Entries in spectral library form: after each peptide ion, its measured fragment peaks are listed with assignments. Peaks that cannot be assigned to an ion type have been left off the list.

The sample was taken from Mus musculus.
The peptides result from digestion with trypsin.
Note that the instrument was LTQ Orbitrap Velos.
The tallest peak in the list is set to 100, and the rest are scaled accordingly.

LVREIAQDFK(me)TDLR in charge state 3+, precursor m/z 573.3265
120.081	6	immonium F
175.119	10	y1
185.165	9	a2
213.160	3	b2
288.203	100	y2
323.698	8	y5^2
388.227	3	y6-18^2
397.233	77	y6^2
504.279	15	y4
506.261	22	int DFK(me)T
567.653	4	precursor-17^3
611.390	4	b5
646.389	6	y5
682.425	7	b6
706.884	3	b12-18^2
707.382	4	b12-18^2 isotope
715.886	56	b12^2
744.897	5	y12-17^2
793.457	4	y6
810.485	4	b7
908.486	5	y7
925.511	73	b8
1072.578	6	b9
Est. probability: 90%